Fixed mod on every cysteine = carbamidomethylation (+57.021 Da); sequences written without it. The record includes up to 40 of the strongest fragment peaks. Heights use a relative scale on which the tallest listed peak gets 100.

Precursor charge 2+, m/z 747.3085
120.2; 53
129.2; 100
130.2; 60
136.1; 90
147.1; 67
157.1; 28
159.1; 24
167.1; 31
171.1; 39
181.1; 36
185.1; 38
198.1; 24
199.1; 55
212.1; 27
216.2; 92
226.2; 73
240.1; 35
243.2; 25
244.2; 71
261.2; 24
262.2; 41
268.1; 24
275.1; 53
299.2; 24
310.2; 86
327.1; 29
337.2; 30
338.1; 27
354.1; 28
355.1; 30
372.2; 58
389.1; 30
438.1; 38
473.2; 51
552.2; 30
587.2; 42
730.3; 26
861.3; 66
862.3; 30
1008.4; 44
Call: NEQNFNCNYYK, secure
Modified residues: only the fixed ones
Mass error: -1.1 ppm
Share of listed intensity explained: 53%
Bond coverage: 8 of 10
Order not shown by the fragments: N1-E2, N6-C7
Assigned peaks: 147.1 y1, 310.2 y2, 473.2 y3, 587.2 y4, 861.3 y6, 1008.4 y7, 244.2 b2, 372.2 b3, 129.2 y1-H2O, 354.1 b3-H2O, 355.1 b3-NH3, 216.2 a2, 730.3 b6-NH3 or y5-NH3, 120.2 Imm-F, 136.1 Imm-Y, 862.3 y6 iso1

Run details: Origin (species): Plasmodium berghei anka. The sample: strain: ANKA. Fragments were measured at unit resolution, so match them within 0.5 m/z.